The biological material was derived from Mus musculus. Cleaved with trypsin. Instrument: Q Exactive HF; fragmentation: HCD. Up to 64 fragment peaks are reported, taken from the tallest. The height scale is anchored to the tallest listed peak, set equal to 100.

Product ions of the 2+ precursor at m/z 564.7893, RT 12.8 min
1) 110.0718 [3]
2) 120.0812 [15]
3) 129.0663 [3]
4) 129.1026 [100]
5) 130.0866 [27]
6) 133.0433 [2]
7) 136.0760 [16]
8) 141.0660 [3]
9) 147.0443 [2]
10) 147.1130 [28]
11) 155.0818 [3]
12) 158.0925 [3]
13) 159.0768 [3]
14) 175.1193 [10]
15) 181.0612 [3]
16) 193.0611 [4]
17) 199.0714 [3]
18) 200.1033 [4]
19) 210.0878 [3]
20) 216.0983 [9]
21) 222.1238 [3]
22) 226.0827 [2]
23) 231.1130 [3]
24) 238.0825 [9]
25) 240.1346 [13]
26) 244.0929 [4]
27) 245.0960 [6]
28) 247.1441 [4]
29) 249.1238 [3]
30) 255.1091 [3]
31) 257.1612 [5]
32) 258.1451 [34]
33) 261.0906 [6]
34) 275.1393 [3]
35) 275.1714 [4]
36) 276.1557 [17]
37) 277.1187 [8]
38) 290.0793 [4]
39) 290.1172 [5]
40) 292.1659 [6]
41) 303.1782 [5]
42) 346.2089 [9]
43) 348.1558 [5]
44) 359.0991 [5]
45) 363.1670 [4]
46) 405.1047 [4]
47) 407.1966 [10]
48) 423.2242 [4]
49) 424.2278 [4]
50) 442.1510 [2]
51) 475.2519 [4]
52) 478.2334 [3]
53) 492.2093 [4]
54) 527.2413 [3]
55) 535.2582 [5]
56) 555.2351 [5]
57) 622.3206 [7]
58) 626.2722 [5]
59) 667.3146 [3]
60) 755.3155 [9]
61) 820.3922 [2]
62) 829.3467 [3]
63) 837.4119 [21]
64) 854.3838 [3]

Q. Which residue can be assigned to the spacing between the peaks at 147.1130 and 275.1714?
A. Subtraction gives 128.0584, which matches the residue mass of glutamine (Q) (128.0586).

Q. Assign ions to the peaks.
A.
147.1130 → y1
275.1714 → y2
346.2089 → y3
475.2519 → y4
622.3206 → y5
837.4119 → y7
292.1659 → b2
129.1026 → y1-H2O
130.0866 → y1-NH3
257.1612 → y2-H2O
258.1451 → y2-NH3
820.3922 → y7-NH3
275.1393 → b2-NH3
348.1558 → internal FEA
363.1670 → internal SQF
492.2093 → internal SQFE
120.0812 → F immonium
136.0760 → Y immonium

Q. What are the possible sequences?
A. YKSQFEAQK
Match confidence: high